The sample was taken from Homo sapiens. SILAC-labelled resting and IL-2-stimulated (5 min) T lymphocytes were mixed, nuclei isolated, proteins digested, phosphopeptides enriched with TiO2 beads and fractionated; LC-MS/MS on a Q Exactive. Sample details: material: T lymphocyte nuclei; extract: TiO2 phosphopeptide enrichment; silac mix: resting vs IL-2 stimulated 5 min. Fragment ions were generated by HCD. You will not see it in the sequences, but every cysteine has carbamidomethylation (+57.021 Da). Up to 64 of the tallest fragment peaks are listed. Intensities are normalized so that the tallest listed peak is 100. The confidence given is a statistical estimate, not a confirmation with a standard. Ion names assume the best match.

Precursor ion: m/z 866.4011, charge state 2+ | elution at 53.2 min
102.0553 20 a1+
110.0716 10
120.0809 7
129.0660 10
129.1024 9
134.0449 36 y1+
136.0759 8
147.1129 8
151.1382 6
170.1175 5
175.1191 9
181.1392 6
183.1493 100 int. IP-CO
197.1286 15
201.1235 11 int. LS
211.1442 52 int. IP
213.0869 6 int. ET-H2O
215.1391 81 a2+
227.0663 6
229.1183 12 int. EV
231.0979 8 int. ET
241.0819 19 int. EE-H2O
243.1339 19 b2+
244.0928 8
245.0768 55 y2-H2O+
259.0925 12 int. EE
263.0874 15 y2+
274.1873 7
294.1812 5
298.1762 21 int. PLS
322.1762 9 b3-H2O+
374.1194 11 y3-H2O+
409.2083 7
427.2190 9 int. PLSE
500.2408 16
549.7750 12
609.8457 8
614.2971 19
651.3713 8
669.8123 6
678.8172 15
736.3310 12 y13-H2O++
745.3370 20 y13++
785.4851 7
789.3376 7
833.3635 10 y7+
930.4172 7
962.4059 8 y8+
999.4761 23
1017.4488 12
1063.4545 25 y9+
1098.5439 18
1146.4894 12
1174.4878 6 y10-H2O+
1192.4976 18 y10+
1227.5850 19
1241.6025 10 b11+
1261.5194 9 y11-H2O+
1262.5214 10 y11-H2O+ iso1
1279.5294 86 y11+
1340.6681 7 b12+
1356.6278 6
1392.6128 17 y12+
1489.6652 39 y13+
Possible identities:
#1 EIPLSETERGEVEED, confident, 99%
PTMs: none; Calculated mass: 1730.7847 Da; Precursor error: +1.7 ppm; Matched intensity: 71%; Backbone bonds with an ion: 11 of 14; Source protein: Golgin subfamily B member 1 (GOLGB1, Q14789); Residues: 1026-1040